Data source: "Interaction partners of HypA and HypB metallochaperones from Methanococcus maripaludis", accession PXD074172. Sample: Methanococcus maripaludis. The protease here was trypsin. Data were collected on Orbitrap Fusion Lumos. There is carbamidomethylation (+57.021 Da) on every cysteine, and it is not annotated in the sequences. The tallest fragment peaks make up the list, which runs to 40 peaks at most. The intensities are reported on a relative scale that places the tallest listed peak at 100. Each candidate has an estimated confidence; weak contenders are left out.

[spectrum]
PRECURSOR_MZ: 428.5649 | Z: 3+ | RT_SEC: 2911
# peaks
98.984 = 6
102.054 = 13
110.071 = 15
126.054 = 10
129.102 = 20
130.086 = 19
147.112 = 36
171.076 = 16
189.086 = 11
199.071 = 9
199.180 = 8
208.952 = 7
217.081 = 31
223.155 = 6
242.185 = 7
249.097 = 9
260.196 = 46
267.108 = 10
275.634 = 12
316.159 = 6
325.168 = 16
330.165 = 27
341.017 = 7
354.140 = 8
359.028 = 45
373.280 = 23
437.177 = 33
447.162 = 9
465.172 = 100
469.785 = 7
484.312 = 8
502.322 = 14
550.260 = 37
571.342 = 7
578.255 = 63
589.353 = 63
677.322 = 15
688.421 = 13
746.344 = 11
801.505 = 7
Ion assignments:
mz,ion
147.11,y(1) +K
260.20,y(2) +L
373.28,y(3) +I
502.32,y(4) +E
589.35,y(5) +S
688.42,y(6) +V
801.51,y(7) +I
469.79,y(8)^2+ +H
217.08,b(2) +ES
129.10,y(1)-18
130.09,y(1)-17
242.19,y(2)-18
484.31,y(4)-18
571.34,y(5)-18
199.07,b(2)-18
465.17,b(4)-18
578.26,b(5)-18
677.32,b(6)-18
102.05,a(1)
189.09,a(2)
249.10,int. EH-18
267.11,int. EH
330.17,int. SEI
354.14,int. SEH
110.07,imm H
Top candidate: ESEHIVSEILK - very strong
Mods: none
Formula: C56H94N14O20
Calculated mass: 1282.6769 Da
Error: -3.1 ppm
Backbone bonds with an ion: 9 of 10
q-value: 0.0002
Neutral mass: 1282.673 Da
Residues the ladder does not order: E1-S2